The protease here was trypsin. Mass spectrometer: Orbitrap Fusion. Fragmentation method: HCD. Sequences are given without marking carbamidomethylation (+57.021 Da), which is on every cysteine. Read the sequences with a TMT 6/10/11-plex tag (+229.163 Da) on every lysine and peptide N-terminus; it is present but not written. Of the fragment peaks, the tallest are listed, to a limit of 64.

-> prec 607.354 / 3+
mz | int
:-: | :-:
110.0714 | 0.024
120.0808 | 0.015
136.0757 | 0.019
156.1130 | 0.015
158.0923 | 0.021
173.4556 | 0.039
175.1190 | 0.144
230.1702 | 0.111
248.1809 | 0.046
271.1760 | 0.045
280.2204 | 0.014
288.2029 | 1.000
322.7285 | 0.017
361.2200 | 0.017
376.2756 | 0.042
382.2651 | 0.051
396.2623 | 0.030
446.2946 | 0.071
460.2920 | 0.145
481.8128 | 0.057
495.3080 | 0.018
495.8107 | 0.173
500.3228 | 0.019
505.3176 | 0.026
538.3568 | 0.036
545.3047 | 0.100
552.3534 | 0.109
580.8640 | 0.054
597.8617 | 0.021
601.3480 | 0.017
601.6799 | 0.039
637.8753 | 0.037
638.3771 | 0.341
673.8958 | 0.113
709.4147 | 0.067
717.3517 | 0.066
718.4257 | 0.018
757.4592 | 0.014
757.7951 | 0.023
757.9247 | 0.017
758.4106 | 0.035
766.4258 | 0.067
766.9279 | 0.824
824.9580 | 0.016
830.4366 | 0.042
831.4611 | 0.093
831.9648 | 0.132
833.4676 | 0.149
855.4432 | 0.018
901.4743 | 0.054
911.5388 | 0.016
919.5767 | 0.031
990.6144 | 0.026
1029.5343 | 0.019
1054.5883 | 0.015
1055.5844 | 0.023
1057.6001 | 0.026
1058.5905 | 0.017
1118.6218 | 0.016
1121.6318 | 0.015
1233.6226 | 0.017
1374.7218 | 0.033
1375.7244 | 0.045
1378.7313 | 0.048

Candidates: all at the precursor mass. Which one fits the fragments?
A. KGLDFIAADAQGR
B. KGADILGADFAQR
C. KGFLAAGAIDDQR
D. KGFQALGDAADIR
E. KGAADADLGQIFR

The peptide is KGFQALGDAADIR (D).

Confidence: almost certain
Peak labels: 120.0808 = imm. F, 158.0923 = y1-NH3, 175.1190 = y1, 230.1702 = cleaved tag, 271.1760 = y2-NH3, 288.2029 = y2, 322.7285 = b2^2, 396.2623 = b3^2, 460.2920 = b4^2, 495.8107 = b5^2, 545.3047 = y5, 552.3534 = b6^2, 580.8640 = b7^2, 601.3480 = parent-H2O^3, 601.6799 = parent-NH3^3, 638.3771 = b8^2, 673.8958 = b9^2, 709.4147 = b10^2, 717.3517 = y7, 757.9247 = b11-H2O^2, 758.4106 = b11-NH3^2, 766.9279 = b11^2, 830.4366 = y8, 901.4743 = y9, 919.5767 = b4, 990.6144 = b5, 1029.5343 = y10, 1233.6226 = y12